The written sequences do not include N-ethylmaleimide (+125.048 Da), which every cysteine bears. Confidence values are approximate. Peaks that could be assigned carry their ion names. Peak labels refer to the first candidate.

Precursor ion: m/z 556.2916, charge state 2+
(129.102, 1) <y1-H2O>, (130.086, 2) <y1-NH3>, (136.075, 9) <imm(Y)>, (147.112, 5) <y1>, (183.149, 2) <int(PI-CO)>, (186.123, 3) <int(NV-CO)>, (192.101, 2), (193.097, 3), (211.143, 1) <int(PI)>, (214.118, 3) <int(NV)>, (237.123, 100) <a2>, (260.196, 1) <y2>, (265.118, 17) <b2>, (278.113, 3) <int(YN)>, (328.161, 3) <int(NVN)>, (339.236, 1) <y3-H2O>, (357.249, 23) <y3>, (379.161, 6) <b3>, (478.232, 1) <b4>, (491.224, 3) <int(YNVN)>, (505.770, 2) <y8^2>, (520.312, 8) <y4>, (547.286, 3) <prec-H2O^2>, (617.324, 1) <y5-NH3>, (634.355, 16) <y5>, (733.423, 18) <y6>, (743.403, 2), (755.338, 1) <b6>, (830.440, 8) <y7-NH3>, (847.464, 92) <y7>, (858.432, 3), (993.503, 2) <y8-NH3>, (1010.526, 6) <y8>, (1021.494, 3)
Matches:
1. TYNVNYPIK, 99%
PTMs: none
Formula: C52H78N12O15
Precursor mass error: -2.1 ppm
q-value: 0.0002
Measured neutral mass: 1110.569 Da

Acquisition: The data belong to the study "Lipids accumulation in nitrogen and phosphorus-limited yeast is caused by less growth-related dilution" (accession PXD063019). Organisms in this study: Yarrowia lipolytica and Rhodotorula toruloides. Sample conditions: strain: IFO0880; material: cells; method: label-free data-dependent acquisition, Orbitrap Fusion Lumos. The protease here was trypsin. The fragments were produced by HCD.